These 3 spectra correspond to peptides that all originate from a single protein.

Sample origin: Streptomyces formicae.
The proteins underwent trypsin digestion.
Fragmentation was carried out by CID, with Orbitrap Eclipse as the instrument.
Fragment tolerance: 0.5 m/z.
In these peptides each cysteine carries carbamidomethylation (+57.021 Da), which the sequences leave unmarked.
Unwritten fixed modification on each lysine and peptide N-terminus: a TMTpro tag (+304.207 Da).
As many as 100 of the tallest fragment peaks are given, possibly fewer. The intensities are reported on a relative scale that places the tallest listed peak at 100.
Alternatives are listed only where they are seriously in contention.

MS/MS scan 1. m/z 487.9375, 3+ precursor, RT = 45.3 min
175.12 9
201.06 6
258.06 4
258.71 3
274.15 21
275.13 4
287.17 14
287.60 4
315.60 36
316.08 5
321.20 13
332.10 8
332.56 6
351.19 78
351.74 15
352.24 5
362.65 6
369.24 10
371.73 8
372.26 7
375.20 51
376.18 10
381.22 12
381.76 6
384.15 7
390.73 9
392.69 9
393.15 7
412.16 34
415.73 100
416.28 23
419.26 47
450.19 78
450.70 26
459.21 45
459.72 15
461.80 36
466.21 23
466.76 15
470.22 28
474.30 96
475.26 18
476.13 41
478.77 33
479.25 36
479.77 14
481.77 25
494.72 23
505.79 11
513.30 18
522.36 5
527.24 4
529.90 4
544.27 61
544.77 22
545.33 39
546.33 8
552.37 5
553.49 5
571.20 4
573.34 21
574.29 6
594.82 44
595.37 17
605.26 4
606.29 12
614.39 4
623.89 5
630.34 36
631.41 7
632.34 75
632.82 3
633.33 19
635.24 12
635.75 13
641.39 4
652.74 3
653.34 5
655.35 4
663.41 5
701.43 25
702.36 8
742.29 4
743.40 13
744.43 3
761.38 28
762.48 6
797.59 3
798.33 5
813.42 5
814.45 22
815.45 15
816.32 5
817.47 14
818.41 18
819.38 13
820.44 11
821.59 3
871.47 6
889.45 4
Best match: NPGGAESAVTVR (confidence 99%)
Peak identities:
  175.12 y1
  274.15 y2
  375.20 y3
  376.18 y3 iso1
  381.22 y7^2
  415.73 b6^2
  419.26 b1
  450.19 b7-H2O^2
  459.21 b7^2
  474.30 y4
  475.26 y4 iso1
  494.72 b8^2
  522.36 y11^2
  544.27 b9^2
  573.34 b3
  574.29 b3 iso1
  594.82 b10^2
  614.39 y6-H2O
  630.34 b4
  631.41 b4 iso1
  632.34 y6
  701.43 b5
  702.36 b5 iso1
  743.40 y7-H2O
  744.43 y7-H2O iso1
  761.38 y7
  762.48 y7 iso1
  813.42 b6-NH3
  814.45 y8-H2O
  815.45 y8-H2O iso1
  871.47 y9-H2O
  889.45 y9

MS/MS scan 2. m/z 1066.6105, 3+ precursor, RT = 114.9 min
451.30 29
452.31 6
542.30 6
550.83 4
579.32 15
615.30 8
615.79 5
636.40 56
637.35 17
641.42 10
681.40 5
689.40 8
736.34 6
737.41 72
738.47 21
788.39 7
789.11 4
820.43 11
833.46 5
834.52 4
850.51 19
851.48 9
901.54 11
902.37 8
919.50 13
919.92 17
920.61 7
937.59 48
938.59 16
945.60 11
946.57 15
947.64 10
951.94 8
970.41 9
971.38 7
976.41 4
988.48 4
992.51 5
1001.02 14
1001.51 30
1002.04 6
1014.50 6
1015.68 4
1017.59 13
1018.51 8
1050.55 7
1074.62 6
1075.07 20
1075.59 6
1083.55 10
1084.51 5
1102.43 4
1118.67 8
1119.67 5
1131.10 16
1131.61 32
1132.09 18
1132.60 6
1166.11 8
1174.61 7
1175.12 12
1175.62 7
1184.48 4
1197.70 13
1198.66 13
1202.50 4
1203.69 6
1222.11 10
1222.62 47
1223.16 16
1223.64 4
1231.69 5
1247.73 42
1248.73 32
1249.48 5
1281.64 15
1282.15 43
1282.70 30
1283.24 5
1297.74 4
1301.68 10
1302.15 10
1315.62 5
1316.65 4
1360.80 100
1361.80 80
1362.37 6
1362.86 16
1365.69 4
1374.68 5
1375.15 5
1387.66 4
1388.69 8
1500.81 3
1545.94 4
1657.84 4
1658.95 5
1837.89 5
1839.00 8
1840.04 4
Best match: GITIGSIATELPSLDEVFLSITGQK (confidence 99%)
Peak identities:
  451.30 y1
  452.31 y1 iso1
  579.32 y2
  636.40 y3
  637.35 y3 iso1
  689.40 b4
  737.41 y4
  738.47 y4 iso1
  820.43 b14-H2O^2
  850.51 y5
  851.48 y5 iso1
  919.92 y14^2
  937.59 y6
  938.59 y6 iso1
  946.57 b7
  947.64 b7 iso1
  951.94 b16^2
  1001.51 b17^2
  1017.59 b8
  1018.51 b8 iso1
  1050.55 y7
  1075.07 b18^2
  1118.67 b9
  1119.67 b9 iso1
  1131.61 b19^2
  1166.11 b20-H2O^2 or b20-NH3^2
  1197.70 y8
  1222.11 b21-H2O^2
  1247.73 b10
  1248.73 b10 iso1
  1282.15 b22^2
  1301.68 b23-H2O^2 or b23-NH3^2
  1360.80 b11
  1361.80 b11 iso1
  1362.37 y23^2
  1657.84 b14
  1837.89 y14

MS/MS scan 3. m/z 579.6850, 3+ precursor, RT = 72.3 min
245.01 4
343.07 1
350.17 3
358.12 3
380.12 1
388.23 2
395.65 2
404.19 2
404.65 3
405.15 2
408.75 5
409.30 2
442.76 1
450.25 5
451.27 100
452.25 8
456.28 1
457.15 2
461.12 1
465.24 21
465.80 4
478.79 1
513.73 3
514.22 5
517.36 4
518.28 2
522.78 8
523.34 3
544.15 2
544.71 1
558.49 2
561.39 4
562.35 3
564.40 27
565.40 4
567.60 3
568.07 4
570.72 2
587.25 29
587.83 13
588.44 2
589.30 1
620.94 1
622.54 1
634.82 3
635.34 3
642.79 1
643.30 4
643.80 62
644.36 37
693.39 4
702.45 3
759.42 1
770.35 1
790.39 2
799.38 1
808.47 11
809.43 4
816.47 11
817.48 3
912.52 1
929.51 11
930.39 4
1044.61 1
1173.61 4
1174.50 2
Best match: VIANGGIDELK (confidence 99%)
Peak identities:
  404.19 b1
  408.75 b6^2
  451.27 y1
  465.24 b7^2
  513.73 b8-H2O^2
  517.36 b2
  522.78 b8^2
  564.40 y2
  565.40 y2 iso1
  587.25 b9^2
  634.82 b10-H2O^2
  643.80 b10^2
  693.39 y3
  702.45 b4
  759.42 b5
  808.47 y4
  809.43 y4 iso1
  816.47 b6
  817.48 b6 iso1
  929.51 b7
  930.39 b7 iso1
  1044.61 b8
  1173.61 b9
  1174.50 b9 iso1

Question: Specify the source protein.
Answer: ABC-type xenobiotic transporter (KY5_2255, A0A291Q705).

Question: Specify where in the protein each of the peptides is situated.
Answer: NPGGAESAVTVR (15-26), VIANGGIDELK (231-241), GITIGSIATELPSLDEVFLSITGQK (307-331).

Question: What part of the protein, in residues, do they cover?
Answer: The covered part amounts to 48 of 350 residues (14%).